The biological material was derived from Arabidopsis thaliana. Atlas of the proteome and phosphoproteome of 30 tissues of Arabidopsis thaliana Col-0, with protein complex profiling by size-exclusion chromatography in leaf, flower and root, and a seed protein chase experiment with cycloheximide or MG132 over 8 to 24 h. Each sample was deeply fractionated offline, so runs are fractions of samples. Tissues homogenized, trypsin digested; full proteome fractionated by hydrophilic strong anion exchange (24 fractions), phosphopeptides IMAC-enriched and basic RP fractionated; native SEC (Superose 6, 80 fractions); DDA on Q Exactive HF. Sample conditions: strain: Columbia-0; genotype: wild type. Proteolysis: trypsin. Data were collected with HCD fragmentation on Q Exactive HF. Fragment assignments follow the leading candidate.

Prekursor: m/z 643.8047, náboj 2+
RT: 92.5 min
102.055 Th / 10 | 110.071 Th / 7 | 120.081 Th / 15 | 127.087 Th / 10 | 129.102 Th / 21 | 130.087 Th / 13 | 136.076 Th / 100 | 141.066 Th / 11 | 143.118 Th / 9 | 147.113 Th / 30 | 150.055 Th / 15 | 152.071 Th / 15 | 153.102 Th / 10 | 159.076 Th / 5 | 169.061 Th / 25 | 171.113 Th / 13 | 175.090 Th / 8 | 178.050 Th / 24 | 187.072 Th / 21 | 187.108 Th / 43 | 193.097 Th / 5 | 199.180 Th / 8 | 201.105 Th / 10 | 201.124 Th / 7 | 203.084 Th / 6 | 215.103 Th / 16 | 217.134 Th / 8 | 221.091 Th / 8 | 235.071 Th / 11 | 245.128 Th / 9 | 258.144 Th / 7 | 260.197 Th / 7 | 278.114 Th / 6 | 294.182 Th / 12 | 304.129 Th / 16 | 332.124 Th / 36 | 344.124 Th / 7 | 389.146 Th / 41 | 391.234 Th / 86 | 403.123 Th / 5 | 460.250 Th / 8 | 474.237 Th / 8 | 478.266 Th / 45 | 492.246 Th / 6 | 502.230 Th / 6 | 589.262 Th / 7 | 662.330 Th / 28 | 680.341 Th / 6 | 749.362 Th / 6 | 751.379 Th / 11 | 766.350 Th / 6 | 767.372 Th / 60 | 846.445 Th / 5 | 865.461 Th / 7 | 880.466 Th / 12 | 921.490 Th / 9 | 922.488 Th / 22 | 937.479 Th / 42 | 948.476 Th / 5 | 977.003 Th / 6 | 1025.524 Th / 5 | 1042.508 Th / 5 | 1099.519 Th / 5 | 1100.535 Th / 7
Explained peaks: {"a1": 102.055, "imm(F)": 120.081, "y1-H2O": 129.102, "y1-NH3": 130.087, "imm(Y)": 136.076, "int GL-CO": 143.118, "y1": 147.113, "a2": 159.076, "b2-H2O": 169.061, "int GL": 171.113, "b2": 187.072, "int GY-CO": 193.097, "int LS": 201.124, "int PF-CO": 217.134, "int GY": 221.091, "int PF": 245.128, "int GLS": 258.144, "int GYG": 278.114, "y2": 294.182, "b3-H2O": 332.124, "b4-H2O": 389.146, "y3": 391.234, "y4": 478.266, "b5-H2O": 502.230, "b6-H2O": 589.262, "y5-H2O": 662.330, "y5": 680.341, "y6-H2O": 749.362, "y6": 767.372, "y8": 937.479, "y9": 1100.535}
Putative peptide: EGYGLSW[+15.9949]SPFK, probability 0.90
Monoisotopic mass: 1285.5979 Da; Precursor mass error: -2.4 ppm